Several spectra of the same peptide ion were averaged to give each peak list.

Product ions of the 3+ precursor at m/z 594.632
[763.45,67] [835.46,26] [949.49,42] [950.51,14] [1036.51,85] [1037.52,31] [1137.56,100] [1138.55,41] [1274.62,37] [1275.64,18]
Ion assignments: 763.45 y6 | 949.49 y8 +DA | 1036.51 y9 +S | 1137.56 y10 +T | 1274.62 y11 +H | 950.51 y8 isotope | 1037.52 y9 isotope | 1138.55 y10 isotope | 1275.64 y11 isotope
Best hit: PAILLHTSDAGESWER
ID confidence: 90%
Formula: C78H120N22O26
Matched intensity: 94%

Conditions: organism=Zea mays. Fragmentation used: HCD. Fragment masses are of low resolution, good to about 0.5 m/z.